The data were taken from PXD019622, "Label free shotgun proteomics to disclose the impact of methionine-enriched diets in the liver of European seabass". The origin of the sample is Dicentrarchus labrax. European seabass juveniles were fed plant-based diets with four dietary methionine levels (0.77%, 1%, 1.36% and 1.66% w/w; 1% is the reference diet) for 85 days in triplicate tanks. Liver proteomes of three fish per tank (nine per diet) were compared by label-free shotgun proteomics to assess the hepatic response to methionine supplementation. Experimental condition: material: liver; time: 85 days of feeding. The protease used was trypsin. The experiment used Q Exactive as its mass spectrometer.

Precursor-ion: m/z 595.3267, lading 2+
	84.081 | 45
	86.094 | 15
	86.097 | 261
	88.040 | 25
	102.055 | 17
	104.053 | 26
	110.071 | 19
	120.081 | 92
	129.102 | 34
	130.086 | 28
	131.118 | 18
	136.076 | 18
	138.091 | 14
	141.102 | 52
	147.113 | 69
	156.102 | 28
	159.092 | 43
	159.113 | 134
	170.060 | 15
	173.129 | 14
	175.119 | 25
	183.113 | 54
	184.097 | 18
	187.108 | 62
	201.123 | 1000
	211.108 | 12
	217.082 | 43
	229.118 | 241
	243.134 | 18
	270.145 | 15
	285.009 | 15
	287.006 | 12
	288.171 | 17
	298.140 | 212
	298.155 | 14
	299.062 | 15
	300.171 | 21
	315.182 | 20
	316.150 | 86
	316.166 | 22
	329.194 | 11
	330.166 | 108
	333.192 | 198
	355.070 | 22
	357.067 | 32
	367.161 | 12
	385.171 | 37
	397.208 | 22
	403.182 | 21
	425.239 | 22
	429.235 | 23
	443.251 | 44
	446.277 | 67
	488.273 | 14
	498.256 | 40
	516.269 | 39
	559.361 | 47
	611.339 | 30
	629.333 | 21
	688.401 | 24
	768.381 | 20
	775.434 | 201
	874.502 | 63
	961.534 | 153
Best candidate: DLSVSELLWK
How sure: secure, 99%
Modifications: none | Elemental formula: C55H88N12O17 | Monoisotopic mass: 1188.6390 Da | Share of listed intensity explained: 81% | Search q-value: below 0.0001
Fragment matches: a2 = 201.123, imm. L/I = 86.097, b2 = 229.118, b3-H2O = 298.140, y6 = 775.434, y2 = 333.192, y8 = 961.534, int(SV-CO) = 159.113, int(SEL) = 330.166, b3 = 316.150, y1 = 147.113, y3 = 446.277, y7 = 874.502, int(SV) = 187.108, y4 = 559.361, imm. K-NH3 = 84.081, int(SELL) = 443.251, int(SE) = 217.082, imm. W = 159.092, y1-H2O = 129.102, y1-NH3 = 130.086, a1 = 88.040, y5 = 688.401, int(VSEL) = 429.235, b4-H2O = 397.208, y2-NH3 = 316.166, int(SVSE) = 403.182, int(LW) = 300.171, y2-H2O = 315.182, int(EL) = 243.134, imm. E = 102.055, b2-H2O = 211.108